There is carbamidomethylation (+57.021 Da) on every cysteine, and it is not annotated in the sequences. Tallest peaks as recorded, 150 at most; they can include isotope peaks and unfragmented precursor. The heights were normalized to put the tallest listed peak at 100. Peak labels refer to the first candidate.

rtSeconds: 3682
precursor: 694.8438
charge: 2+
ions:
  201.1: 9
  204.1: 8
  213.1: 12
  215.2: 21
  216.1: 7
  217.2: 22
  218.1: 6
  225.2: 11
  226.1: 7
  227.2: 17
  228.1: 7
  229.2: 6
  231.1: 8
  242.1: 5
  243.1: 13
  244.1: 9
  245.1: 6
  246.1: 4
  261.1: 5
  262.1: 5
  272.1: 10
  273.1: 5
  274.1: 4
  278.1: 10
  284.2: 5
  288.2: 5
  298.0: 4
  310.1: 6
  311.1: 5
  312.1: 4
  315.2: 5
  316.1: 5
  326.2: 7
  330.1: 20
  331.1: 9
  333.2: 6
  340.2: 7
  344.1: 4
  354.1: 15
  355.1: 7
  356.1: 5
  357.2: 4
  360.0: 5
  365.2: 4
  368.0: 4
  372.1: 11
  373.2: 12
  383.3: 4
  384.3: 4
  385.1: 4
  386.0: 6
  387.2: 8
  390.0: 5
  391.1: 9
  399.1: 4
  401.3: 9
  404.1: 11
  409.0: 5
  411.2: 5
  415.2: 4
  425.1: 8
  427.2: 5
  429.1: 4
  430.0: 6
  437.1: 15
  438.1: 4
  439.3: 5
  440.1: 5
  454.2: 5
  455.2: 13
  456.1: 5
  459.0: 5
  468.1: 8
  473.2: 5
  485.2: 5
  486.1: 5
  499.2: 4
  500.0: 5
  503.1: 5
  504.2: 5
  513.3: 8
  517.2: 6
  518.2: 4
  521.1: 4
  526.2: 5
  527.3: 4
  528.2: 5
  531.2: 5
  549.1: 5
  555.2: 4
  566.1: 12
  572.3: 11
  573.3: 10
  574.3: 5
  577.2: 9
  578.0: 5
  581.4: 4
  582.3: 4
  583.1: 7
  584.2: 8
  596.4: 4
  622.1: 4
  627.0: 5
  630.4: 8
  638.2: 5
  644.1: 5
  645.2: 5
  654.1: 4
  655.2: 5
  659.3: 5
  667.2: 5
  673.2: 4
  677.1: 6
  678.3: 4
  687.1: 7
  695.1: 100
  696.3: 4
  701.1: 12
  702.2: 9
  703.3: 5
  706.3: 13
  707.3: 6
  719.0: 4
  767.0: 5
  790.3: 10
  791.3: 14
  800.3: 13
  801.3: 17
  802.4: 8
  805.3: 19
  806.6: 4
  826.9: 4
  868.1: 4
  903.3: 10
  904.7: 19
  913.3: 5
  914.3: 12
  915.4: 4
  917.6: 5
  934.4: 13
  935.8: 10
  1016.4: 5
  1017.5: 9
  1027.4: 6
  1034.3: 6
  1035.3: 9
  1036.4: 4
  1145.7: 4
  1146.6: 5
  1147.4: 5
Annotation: 261.1 y2-NH3, 278.1 y2, 326.2 a3, 354.1 b3, 373.2 y3-H2O, 391.1 y3, 427.2 a4, 437.1 b4-H2O, 455.2 b4, 456.1 b4 13C, 577.2 y4, 578.0 y4 13C, 584.2 b5, 706.3 y5, 707.3 y5 13C, 805.3 y6, 934.4 y7
Peptide call: [Gln->pyro-Glu]-QELTEVEWLMK
ID confidence: confident, 99%
Other possibilities: none found
Calculated mass: 1387.6694 Da
Error: +2.7 ppm
Intensity explained: 14%
Backbone bonds with an ion: 7 of 10
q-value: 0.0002
Order not fixed by the main ion series: Q1-L3, M10-K11

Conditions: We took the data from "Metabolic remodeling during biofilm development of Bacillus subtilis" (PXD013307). Source species: Bacillus subtilis subsp. subtilis NCIB 3610 = ATCC 6051 = DSM 10. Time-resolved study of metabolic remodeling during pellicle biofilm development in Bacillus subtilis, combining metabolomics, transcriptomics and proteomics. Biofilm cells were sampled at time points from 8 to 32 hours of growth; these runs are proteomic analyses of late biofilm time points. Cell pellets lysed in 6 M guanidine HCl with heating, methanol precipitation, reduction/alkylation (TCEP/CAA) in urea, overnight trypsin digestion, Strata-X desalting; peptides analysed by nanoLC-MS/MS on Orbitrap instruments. Conditions of this sample: strain: NCIB 3610; material: pellicle biofilm cells; time: 32 h. The peptides result from digestion with trypsin. Fragmented using HCD. Low-resolution MS/MS; allow 0.5 m/z on fragment masses.